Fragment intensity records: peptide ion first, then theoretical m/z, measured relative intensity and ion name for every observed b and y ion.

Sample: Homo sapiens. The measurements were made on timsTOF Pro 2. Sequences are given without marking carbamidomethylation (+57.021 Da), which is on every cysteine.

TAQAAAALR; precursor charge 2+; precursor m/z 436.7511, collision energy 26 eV
288.20 15 y2+
301.15 18 b3+
359.24 34 y3+
372.19 25 b4+
430.28 32 y4+
443.22 32 b5+
501.31 48 y5+
572.35 59 y6+
700.41 100 y7+
771.45 9 y8+

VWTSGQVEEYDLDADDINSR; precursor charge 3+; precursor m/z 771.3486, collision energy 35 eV
286.15 42 b2+
360.17 35 y6++
376.19 19 y3+
387.20 22 b3+
395.69 17 y7++
474.23 20 b4+
489.28 23 y4+
567.26 30 y10++
604.30 32 y5+
648.79 70 y11++
659.31 32 b6+
719.33 49 y6+
758.38 12 b7+
777.83 27 y13++
790.37 74 y7+
887.43 41 b8+
905.40 100 y8+
1016.47 28 b9+
1018.48 40 y9+
1133.51 21 y10+
1179.53 18 b10+
1294.56 22 b11+
1296.57 5 y11+

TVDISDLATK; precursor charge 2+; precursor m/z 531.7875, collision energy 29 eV
319.20 38 y3+
429.23 71 b4+
547.31 62 y5+
634.34 100 y6+
747.42 61 y7+
862.45 82 y8+
916.46 86 b9+
961.52 24 y9+

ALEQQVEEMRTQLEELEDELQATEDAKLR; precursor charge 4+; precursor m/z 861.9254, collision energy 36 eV
288.20 55 y2+
314.17 53 b3+
442.23 62 b4+
487.34 49 y4+
570.29 91 b5+
602.36 21 y5+
607.80 43 b10++
637.34 77 y11++
669.36 81 b6+
731.40 39 y6+
759.38 65 y13++
778.89 65 b13++
815.92 100 y14++
832.45 71 y7+
880.44 16 y15++
903.49 59 y8+
927.44 43 b8+
944.96 46 y16++
1001.50 64 y17++
1029.00 83 b17++
1031.55 64 y9+
1144.63 43 y10+
1151.03 65 b19++
1271.60 11 b21++
1324.15 72 y22++
1443.69 71 b12+
1630.78 11 y27++

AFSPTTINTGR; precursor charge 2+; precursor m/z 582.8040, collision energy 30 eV
219.11 22 b2+
306.14 33 b3+
333.19 23 y3+
403.20 14 b4+
447.23 23 y4+
504.25 53 b5+
560.32 43 y5+
661.36 100 y6+
718.38 7 b7+
762.41 79 y7+
859.46 98 y8+
933.47 12 b9+
946.50 66 y9+
1093.56 17 y10+

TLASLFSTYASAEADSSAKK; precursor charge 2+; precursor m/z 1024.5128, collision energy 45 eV
486.29 91 b5+
520.31 78 y5+
633.36 51 b6+
635.34 38 y6+
706.37 100 y7+
720.39 46 b7+
821.44 99 b8+
835.42 57 y8+
906.45 44 y9+
984.50 29 b9+
993.48 46 y10+
1055.54 70 b10+
1064.52 44 y11+
1415.66 59 y14+
1562.73 42 y15+

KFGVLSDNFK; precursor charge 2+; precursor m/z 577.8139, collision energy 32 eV
276.17 33 b2+
408.22 55 y3+
432.26 25 b4+
523.25 26 y4+
545.34 37 b5+
610.28 49 y5+
723.37 87 y6+
822.44 37 y7+
861.45 36 b8+
879.46 100 y8+
1008.51 39 b9+
1026.53 32 y9+